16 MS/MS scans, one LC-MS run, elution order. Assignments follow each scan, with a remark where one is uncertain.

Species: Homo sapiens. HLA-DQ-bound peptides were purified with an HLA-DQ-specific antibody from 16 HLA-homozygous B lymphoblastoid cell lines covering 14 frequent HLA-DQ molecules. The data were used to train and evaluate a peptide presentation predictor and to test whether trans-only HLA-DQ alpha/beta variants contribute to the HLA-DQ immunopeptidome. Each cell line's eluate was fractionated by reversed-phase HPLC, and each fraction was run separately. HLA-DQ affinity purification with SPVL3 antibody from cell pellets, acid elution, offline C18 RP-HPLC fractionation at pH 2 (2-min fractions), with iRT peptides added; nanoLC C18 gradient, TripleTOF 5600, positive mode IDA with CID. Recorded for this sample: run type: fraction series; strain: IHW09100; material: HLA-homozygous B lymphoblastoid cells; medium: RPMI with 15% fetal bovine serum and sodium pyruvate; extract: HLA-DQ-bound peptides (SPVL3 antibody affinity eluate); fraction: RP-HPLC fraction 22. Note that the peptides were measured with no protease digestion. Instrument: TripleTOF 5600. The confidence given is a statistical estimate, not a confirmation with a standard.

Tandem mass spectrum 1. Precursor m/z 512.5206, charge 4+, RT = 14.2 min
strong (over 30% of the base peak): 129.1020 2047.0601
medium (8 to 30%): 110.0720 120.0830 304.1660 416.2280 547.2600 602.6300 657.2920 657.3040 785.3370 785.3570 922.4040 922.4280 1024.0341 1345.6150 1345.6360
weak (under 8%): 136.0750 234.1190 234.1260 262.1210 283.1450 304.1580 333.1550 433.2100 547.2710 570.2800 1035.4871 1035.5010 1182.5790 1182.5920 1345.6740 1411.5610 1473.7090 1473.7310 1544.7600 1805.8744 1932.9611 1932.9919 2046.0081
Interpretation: LKNFAKYFLHQSHEER (confidence 0.99)
Theoretical neutral mass: 2046.0435 Da; Explained intensity: 59%; From protein: Ferritin heavy chain (FTH1, P02794); Species: Homo sapiens
Labelled peaks: 2047.0601: p | 785.3570: y6 | 110.0720: Imm-H | 657.2920: y5 | 922.4040: y7 | 1345.6360: y10 | 1024.0341: p(2+) | 120.0830: Imm-F | 602.6300: y14(3+) | 1182.5790: y9 | 304.1580: y2 | 136.0750: Imm-Y | 1544.7600: y12 | 433.2100: y3 | 1805.8744: y14 | 570.2800: y4 | 1035.5010: y8 | 1473.7310: y11 | 333.1550: internal NFA

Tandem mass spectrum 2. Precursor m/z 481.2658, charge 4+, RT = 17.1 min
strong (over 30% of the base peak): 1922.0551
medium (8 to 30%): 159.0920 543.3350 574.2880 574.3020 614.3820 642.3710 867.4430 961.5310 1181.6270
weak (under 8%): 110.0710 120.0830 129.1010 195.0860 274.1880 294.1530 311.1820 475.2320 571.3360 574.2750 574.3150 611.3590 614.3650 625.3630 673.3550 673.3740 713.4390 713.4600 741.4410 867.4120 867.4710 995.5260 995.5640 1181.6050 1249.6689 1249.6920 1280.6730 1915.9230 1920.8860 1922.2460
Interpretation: GPRIFAVWKGHVGQDRV (confidence 0.99)
Theoretical neutral mass: 1921.0435 Da; Explained intensity: 73%; From protein: Semaphorin-7A (SEMA7A, O75326); Species: Homo sapiens
Labelled peaks: 1922.0551: p | 642.3710: b6 | 867.4430: y8 | 961.5310: p(2+) | 543.3350: a5 | 574.2880: y5 | 614.3820: a6 | 1181.6270: y10 | 159.0920: Imm-W | 1249.6920: b11 | 311.1820: b3 | 741.4410: b7 | 995.5260: y9 | 571.3360: b5 | 673.3550: y6 | 713.4390: a7 | 110.0710: Imm-H | 274.1880: y2 | 625.3630: b11(2+) | 294.1530: b3-17 | 1280.6730: y11 | 120.0830: Imm-F

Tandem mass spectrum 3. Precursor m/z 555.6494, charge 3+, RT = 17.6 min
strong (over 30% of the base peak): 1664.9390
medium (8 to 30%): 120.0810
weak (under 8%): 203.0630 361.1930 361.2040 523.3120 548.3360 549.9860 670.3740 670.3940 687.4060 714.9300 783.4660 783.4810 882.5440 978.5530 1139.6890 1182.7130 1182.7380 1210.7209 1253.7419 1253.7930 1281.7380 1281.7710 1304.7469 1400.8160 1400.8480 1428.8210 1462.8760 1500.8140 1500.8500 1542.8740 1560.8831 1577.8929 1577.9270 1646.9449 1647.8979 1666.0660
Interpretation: FGRIGRLVTRAAFNS (confidence 0.60)
Labelled peaks: 1664.9390: p | 120.0810: Imm-F | 1210.7209: b11-17 | 1428.8210: b13-17 | 1542.8740: b14-17 | 1281.7380: b12-17 | 1139.6890: b10-17 | 1500.8500: y14-17 | 687.4060: b6 | 670.3740: b6-17 | 783.4660: b7-17 | 714.9300: b13-17(2+) | 203.0630: y2-17 | 361.1930: b3 | 1304.7469: y12 | 978.5530: y9 | 882.5440: b8-17 | 549.9860: p-17(3+)

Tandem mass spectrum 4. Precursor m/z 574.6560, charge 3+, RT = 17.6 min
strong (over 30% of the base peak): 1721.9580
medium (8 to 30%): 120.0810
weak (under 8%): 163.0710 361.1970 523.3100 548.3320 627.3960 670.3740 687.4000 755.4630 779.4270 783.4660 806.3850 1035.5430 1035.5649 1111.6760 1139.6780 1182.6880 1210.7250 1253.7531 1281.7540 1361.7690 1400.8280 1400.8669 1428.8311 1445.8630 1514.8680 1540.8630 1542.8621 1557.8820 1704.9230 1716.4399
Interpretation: FGRIGRLVTRAAFNSG (confidence 0.90)
Theoretical neutral mass: 1720.9485 Da; Explained intensity: 86%; From protein: Glyceraldehyde-3-phosphate dehydrogenase (GAPDH, P04406); Species: Homo sapiens
Labelled peaks: 1721.9580: p | 120.0810: Imm-F | 1281.7540: b12-17 | 1542.8621: b14-17 | 1428.8311: b13-17 | 1557.8820: y15-17 | 1210.7250: b11-17 | 1139.6780: b10-17 | 687.4000: b6 | 163.0710: y2 | 1035.5649: y10 | 779.4270: y15-17(2+) | 670.3740: b6-17 | 1361.7690: y13 | 361.1970: b3 | 783.4660: b7-17 | 1445.8630: b13 | 806.3850: y8-17

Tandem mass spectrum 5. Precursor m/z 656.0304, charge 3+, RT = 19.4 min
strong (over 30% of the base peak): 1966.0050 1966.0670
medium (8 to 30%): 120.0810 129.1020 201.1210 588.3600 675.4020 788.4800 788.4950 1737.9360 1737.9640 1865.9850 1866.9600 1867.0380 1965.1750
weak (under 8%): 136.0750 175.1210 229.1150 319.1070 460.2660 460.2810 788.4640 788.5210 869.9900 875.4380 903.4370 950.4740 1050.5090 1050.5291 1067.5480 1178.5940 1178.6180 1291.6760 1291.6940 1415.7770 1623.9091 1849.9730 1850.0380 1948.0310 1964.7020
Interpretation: VENQFREFKLSKVWR (confidence 0.99)
Theoretical neutral mass: 1965.0585 Da; Explained intensity: 55%; From protein: Transferrin receptor protein 1 (TFRC, P02786); Species: Homo sapiens
Labelled peaks: 1966.0670: p | 675.4020: y5 | 1737.9640: y13 | 788.4800: y6 | 120.0810: Imm-F | 201.1210: a2 | 588.3600: y4 | 1866.9600: y14 | 460.2660: y3 | 229.1150: b2 | 903.4370: b7 | 1291.6760: b10 | 1178.5940: b9 | 1623.9091: y12 | 875.4380: a7 | 175.1210: y1 | 1050.5090: b8 | 1849.9730: y14-17

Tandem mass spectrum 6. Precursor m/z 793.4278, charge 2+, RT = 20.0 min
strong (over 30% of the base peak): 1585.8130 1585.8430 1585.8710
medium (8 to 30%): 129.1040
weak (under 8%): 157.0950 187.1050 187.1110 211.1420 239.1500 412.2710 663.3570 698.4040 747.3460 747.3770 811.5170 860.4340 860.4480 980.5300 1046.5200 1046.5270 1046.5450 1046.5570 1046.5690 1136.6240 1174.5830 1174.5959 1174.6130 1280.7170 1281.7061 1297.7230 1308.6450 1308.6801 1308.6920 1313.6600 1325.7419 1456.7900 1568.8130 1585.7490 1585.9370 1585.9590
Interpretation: GVVRQWLSRGGEIE (confidence 0.90)
Theoretical neutral mass: 1584.8372 Da; Explained intensity: 41%; From protein: Transforming growth factor beta-1 proprotein (TGFB1, P01137); Species: Homo sapiens
Labelled peaks: 1585.8430: p | 129.1040: a2 | 412.2710: b4 | 860.4480: y8 | 663.3570: b12(2+) | 1297.7230: a12 | 1313.6600: y11-17 | 1174.5830: y10 | 1325.7419: b12 | 1046.5270: y9 | 157.0950: b2 | 1308.6801: b12-17 | 747.3770: y7

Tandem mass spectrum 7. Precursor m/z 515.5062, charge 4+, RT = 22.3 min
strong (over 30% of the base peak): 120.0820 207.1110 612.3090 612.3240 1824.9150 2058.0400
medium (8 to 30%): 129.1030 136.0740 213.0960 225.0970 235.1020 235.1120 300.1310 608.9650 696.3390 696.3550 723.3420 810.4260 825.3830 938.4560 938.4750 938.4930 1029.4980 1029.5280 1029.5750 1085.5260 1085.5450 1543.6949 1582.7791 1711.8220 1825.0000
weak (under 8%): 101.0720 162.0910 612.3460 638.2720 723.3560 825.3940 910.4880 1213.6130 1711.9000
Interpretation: SFLEYRTFQFQPSKSHG (confidence 0.90)
Theoretical neutral mass: 2057.9959 Da; Explained intensity: 51%; From protein: Scavenger receptor class B member 1 (SCARB1, Q8WTV0); Species: Homo sapiens
Labelled peaks: 207.1110: a2 | 1824.9150: y15 | 612.3090: y6 | 120.0820: Imm-F | 235.1120: b2 | 213.0960: y2 | 300.1310: y3 | 1711.8220: y14 | 608.9650: y15(3+) | 723.3420: y7-17 | 225.0970: internal SH | 136.0740: Imm-Y | 1582.7791: y13 | 101.0720: Imm-Q

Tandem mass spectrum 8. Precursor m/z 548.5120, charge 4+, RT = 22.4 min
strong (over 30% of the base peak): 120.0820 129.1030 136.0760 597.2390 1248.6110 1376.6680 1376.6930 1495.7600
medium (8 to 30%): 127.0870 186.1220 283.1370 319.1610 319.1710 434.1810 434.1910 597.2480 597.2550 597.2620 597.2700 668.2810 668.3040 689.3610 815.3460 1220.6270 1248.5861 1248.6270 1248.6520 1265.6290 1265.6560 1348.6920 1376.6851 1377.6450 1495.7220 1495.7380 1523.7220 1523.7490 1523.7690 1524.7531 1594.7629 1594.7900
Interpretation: GPDGRFLRGYEQFAYDGKD (confidence 0.90)
Theoretical neutral mass: 2190.0130 Da; Explained intensity: 44%; From protein: HLA class I histocompatibility antigen, alpha chain E (HLA-E, P13747); Species: Homo sapiens
Labelled peaks: 1376.6680: b12 | 120.0820: Imm-F | 136.0760: Imm-Y | 1248.6110: b11 | 319.1610: y3 | 1524.7531: b13 M+1 | 597.2480: y5 | 1495.7380: a13 | 434.1910: y4 | 1523.7490: b13 | 1220.6270: a11 | 668.2810: y6 | 1594.7629: b14 | 815.3460: y7 | 127.0870: a2

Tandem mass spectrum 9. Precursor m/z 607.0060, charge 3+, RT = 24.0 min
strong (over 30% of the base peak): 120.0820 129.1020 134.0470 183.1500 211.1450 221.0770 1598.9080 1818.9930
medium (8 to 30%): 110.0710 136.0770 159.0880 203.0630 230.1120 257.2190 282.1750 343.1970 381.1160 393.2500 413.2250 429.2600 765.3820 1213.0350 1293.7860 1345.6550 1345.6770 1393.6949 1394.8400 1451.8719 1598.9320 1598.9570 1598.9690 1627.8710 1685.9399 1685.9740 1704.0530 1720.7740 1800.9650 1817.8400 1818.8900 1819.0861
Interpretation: PLASKLNKVTQLTGFSD (confidence 0.90)
Theoretical neutral mass: 1817.9887 Da; Explained intensity: 56%; From protein: Coatomer subunit beta (COPB1, P53618); Species: Homo sapiens
Labelled peaks: 1818.9930: p | 221.0770: y2 | 120.0820: Imm-F | 134.0470: y1 | 211.1450: b2 | 183.1500: a2 | 230.1120: internal TQ | 203.0630: y2-18 | 1685.9740: b16 | 282.1750: b3 | 1394.8400: b13 | 1598.9320: b15 | 1293.7860: b12 | 343.1970: internal TQL | 1451.8719: b14

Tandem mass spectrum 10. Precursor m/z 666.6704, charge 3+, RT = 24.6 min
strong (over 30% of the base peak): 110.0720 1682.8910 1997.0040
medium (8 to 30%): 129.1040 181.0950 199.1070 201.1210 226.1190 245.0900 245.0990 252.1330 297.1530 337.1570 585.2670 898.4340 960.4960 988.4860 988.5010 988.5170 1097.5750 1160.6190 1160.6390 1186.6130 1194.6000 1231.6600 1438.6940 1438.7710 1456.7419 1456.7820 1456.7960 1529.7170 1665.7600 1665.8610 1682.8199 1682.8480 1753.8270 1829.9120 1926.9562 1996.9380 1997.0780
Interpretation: APM(ox)PEPQAPGRYFAHSIL (confidence 0.90)
Theoretical neutral mass: 1996.9829 Da; Explained intensity: 39%
Labelled peaks: 110.0720: Imm-H | 226.1190: internal APG | 1926.9562: y17 | 1456.7820: y13 | 988.5170: y8-18 | 1682.8480: y15 | 1160.6190: y10 | 1665.8610: y15-17 | 252.1330: b3-64 | 1829.9120: y16 | 1231.6600: y11 | 1438.7710: y13-18 | 1753.8270: b16 | 297.1530: internal PQA | 1529.7170: b14

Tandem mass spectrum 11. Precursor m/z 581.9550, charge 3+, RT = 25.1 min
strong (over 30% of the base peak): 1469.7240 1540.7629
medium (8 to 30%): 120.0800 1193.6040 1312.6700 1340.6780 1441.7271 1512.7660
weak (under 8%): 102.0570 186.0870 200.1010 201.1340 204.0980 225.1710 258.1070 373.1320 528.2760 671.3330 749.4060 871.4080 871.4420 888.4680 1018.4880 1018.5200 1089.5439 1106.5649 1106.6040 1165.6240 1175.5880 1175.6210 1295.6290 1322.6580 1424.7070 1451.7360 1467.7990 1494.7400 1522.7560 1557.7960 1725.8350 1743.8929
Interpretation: RLEEFGRFASFEAQG (confidence 0.99)
Theoretical neutral mass: 1742.8376 Da; Explained intensity: 84%; From protein: HLA class II histocompatibility antigen, DR alpha chain (HLA-DRA, P01903); Species: Homo sapiens
Labelled peaks: 1469.7240: b12 | 1540.7629: b13 | 1441.7271: a12 | 1340.6780: b11 | 1312.6700: a11 | 1193.6040: b10 | 1512.7660: a13 | 120.0800: Imm-F | 528.2760: b4 | 1175.5880: b10-18 | 200.1010: internal AQ | 258.1070: y3-17 | 1165.6240: a10 | 186.0870: y2-18 | 1106.5649: b9 | 204.0980: y2 | 871.4420: b7-17 | 888.4680: b7 | 102.0570: Imm-E | 1522.7560: b13-18 | 1018.5200: b8-17 | 1322.6580: b11-18 | 1089.5439: b9-17

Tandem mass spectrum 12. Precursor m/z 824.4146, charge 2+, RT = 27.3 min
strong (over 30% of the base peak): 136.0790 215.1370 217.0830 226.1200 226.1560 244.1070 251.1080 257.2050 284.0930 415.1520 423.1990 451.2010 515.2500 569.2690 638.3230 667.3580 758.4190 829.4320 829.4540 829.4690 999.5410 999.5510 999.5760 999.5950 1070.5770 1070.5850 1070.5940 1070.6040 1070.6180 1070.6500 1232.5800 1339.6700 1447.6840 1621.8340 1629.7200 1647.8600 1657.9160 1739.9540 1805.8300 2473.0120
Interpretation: GNENYAGIAARDVAGGL (confidence 0.90)
Theoretical neutral mass: 1646.8012 Da; Explained intensity: 17%; From protein: Talin-1 (TLN1, Q9Y490); Species: Homo sapiens
Labelled peaks: 999.5510: y11 | 1232.5800: b12 | 284.0930: b3-17 | 1070.5940: y12 | 415.1520: b4 | 829.4540: y9 | 758.4190: y8

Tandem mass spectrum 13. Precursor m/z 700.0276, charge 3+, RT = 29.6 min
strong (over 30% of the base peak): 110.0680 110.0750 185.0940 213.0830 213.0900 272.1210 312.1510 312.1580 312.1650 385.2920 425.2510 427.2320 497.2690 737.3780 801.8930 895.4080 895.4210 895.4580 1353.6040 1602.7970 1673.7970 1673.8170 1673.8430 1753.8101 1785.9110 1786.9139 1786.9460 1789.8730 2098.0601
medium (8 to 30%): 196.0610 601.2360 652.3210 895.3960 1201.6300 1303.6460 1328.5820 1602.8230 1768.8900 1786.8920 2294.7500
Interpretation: DPVLAEAVTGLHPNQEAHSL (confidence 0.90)
Theoretical neutral mass: 2097.0491 Da; Explained intensity: 42%; From protein: Scavenger receptor class B member 1 (SCARB1, Q8WTV0); Species: Homo sapiens
Labelled peaks: 895.4210: y8 | 1602.7970: y15 | 312.1580: b3 | 2098.0601: p | 1786.9139: y17 | 425.2510: b4 | 185.0940: a2 | 1673.8170: y16 | 213.0900: b2 | 737.3780: y14(2+) | 427.2320: y4 | 801.8930: y15(2+) | 272.1210: internal AEA | 652.3210: y12(2+) | 1768.8900: y17-18 | 1303.6460: y12

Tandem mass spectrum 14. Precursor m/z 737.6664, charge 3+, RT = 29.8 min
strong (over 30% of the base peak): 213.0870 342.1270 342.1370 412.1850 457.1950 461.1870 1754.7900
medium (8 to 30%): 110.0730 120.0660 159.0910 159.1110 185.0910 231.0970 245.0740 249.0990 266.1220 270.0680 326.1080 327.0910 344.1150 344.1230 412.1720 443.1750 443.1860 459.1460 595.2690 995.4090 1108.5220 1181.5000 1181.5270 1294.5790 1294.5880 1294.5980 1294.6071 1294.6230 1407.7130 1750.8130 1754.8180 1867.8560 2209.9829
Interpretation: GGNDLSVWDYAHQHGIPDET (confidence 0.90)
Theoretical neutral mass: 2209.9665 Da; Explained intensity: 44%; From protein: Cathepsin Z (CTSZ, Q9UBR2); Species: Homo sapiens
Labelled peaks: 461.1870: y4 | 342.1270: internal PDE | 1754.7900: y15 | 457.1950: b5 | 231.0970: y2-18 | 344.1230: b4 | 1750.8130: b16 | 249.0990: y2 | 443.1750: y4-18 | 327.0910: b4-17 | 120.0660: y1 | 159.0910: Imm-W | 326.1080: b4-18 | 110.0730: Imm-H | 1867.8560: y16

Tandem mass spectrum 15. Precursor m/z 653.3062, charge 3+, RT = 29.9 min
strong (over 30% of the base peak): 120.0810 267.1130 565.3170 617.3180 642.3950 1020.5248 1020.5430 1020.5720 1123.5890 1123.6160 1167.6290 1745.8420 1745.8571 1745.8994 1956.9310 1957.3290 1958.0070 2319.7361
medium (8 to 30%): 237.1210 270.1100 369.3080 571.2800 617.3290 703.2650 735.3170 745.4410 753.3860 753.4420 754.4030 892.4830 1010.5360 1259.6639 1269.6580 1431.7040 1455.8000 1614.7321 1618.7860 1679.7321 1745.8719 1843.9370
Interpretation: PDQDATYFGAFKVRDID (confidence 0.90)
Theoretical neutral mass: 1956.9218 Da; Explained intensity: 21%; From protein: Tumor necrosis factor ligand superfamily member 11 (TNFSF11, O14788); Species: Homo sapiens
Labelled peaks: 1745.8420: y15 | 120.0810: Imm-F | 1167.6290: y10 | 1020.5430: y9 | 617.3290: y5 | 892.4830: y7 | 1431.7040: y12 | 745.4410: y6

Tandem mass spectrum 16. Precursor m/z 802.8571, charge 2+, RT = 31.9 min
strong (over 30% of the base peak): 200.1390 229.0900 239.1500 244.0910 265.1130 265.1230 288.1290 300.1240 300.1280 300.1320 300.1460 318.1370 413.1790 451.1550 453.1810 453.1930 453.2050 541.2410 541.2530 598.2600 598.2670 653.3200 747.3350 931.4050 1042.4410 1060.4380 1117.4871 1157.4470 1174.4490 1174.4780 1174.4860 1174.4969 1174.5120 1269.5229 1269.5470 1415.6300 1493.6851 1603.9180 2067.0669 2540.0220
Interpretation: AGPEWGGFEENIQGGG (confidence 0.90)
Theoretical neutral mass: 1603.6903 Da; Explained intensity: 33%; From protein: Protein YIPF3 (YIPF3, Q9GZM5); Species: Homo sapiens
Labelled peaks: 1060.4380: b10 | 1174.4780: b11 | 931.4050: b9 | 300.1320: y4-18 | 1415.6300: b13 | 1157.4470: b11-17 | 598.2600: b6 | 1042.4410: b10-18 | 413.1790: internal PEW | 318.1370: y4 | 541.2410: b5 | 1269.5470: b12-18